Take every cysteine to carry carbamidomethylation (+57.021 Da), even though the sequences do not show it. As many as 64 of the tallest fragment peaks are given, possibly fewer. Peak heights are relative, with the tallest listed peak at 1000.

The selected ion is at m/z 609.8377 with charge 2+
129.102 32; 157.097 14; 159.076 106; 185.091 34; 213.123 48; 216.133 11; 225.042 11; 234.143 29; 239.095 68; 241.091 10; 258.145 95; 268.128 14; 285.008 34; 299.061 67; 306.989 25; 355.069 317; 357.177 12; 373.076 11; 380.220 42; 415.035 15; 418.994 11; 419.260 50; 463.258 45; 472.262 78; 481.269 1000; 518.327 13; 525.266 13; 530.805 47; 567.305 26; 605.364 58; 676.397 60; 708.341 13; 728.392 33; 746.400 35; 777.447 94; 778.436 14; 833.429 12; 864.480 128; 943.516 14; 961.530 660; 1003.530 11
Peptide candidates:
1. TGVPSTASVGKSK (very high, 99%)
Modified residues: none; Molecular formula: C51H91N15O19; Precursor error: -0.6 ppm
Annotation:
129.102 32 y1-H2O; 157.097 14 int. GV; 159.076 106 b2; 185.091 34 int. PS; 213.123 48 unassigned; 216.133 11 y2-H2O; 225.042 11 unassigned; 234.143 29 y2; 239.095 68 unassigned; 241.091 10 unassigned; 258.145 95 b3; 268.128 14 unassigned; 285.008 34 unassigned; 299.061 67 unassigned; 306.989 25 unassigned; 355.069 317 unassigned; 357.177 12 int. PSTA; 373.076 11 unassigned; 380.220 42 y8-H2O^2; 415.035 15 unassigned; 418.994 11 unassigned; 419.260 50 y4; 463.258 45 unassigned; 472.262 78 y10-H2O^2; 481.269 1000 y10^2; 518.327 13 y5; 525.266 13 b6-H2O; 530.805 47 y11^2; 567.305 26 unassigned; 605.364 58 y6; 676.397 60 y7; 708.341 13 unassigned; 728.392 33 unassigned; 746.400 35 unassigned; 777.447 94 y8; 778.436 14 unassigned; 833.429 12 unassigned; 864.480 128 y9; 943.516 14 y10-H2O; 961.530 660 y10; 1003.530 11 unassigned

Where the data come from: Species of origin: Homo sapiens. Peptides were produced with trypsin as the protease. Fragmentation by HCD.